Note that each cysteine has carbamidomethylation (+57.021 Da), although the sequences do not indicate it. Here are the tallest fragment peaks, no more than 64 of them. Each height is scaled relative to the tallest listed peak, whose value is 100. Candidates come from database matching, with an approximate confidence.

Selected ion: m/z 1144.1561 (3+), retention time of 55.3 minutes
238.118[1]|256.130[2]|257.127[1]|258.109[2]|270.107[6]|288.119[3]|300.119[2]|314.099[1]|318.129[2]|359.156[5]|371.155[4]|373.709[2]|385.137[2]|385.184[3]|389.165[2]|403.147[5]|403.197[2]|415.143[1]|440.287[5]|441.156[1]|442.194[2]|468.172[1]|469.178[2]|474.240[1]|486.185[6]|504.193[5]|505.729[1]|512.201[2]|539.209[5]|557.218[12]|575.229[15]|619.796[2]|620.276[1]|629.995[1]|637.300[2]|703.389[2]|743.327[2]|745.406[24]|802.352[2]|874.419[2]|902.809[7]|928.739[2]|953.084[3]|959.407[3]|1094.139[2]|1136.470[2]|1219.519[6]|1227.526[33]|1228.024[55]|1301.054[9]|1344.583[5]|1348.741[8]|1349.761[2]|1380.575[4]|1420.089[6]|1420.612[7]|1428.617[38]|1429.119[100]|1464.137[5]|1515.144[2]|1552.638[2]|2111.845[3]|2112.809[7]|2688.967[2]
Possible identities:
* ADTDTAPASFPAPGCCENCGISFSGDGTQRQR | very likely
Elemental formula: C138H212N44O53S3; Calculated monoisotopic mass: 3429.4409 Da; Error: +1.6 ppm; Share of listed intensity explained: 76%; From protein: Methyl-CpG-binding domain protein 1 (MBD1, Q9UIS9); Measured neutral mass: 3429.446 Da; Stretches of unproven order: A1-T3, P7-A8, P11-I21, S22-D26, G27-R32
Fragment annotation: 238.118 int. PAS-H2O; 256.130 int. PAS; 270.107 b3-H2O+; 288.119 b3+; 300.119 int. TDT-H2O; 318.129 int. TDT; 385.137 b4-H2O+; 389.165 int. TDTA; 403.147 b4+; 403.197 int. PASF; 486.185 b5-H2O+; 504.193 b5+; 557.218 b6-H2O+; 575.229 b6+; 619.796 y11++; 743.327 b8+; 745.406 y6+; 959.407 b10-H2O+; 1227.526 y22++; 1228.024 y22++ isotope; 1301.054 y23++; 1344.583 y24++; 1420.089 y26-NH3++; 1428.617 y26++; 1429.119 y26++ isotope; 1464.137 y27++

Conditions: Origin (species): Homo sapiens. Experimental condition: strain: U2OS; treatment: hydroxyurea; time: 24 h; extract: His10-SUMO-2 conjugate purification (denaturing). Digested with trypsin. Fragmented by HCD.